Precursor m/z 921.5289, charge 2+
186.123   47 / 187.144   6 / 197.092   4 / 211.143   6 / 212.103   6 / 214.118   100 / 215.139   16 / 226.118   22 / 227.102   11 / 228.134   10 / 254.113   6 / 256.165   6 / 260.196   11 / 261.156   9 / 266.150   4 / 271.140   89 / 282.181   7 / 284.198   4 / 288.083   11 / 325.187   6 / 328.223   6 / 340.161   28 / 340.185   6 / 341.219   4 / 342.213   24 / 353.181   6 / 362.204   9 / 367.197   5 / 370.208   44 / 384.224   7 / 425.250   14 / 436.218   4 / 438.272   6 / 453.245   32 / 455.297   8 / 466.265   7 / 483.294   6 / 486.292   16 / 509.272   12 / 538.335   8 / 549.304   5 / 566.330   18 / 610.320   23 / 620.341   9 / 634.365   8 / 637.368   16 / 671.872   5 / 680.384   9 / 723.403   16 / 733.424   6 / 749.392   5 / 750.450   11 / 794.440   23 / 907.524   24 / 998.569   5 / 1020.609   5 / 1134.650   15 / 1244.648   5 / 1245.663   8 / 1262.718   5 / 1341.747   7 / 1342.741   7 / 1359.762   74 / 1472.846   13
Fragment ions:
y2	261.156
y3	362.204
y4	509.272
y5	610.320
y6	723.403
y7	794.440
y8	907.524
y9	1020.609
y10	1134.650
y11	1262.718
y12	1359.762
y12++	680.384
y13	1472.846
b2	214.118
b3	271.140
b4	370.208
b5	483.294
y12-H2O	1341.747
y12-NH3	1342.741
y12-NH3++	671.872
b2-NH3	197.092
b3-NH3	254.113
b4-NH3	353.181
b5-NH3	466.265
a2	186.123
a4	342.213
a5	455.297
LT-CO internal	187.144
LP internal	211.143
LT internal	215.139
PQ internal	226.118
NI internal	228.134
VGV internal	256.165
PQN internal	340.161
NIL internal	341.219
VLPQ internal	438.272
LPQN internal	453.245
PQNIL internal	566.330
PQNILA internal	637.368
Rank 1: NVGVLPQNILALTFTNK (very high)
Modifications: none
Chemical formula: C84H140N22O24
Error: +1.2 ppm
Cleavages seen: 14 of 16
Source protein: DNA 3'-5' helicase (uvrD, Q8KFI3)
Position in protein: 58-74
Taxon: Chlorobaculum tepidum
Observed mass: 1841.043 Da

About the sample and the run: The sample originates from Chlorobaculum tepidum TLS. Sample conditions: material: whole cell lysate; time: 20 hours post incubation. The proteins were cleaved with trypsin. Fragmentation type: HCD.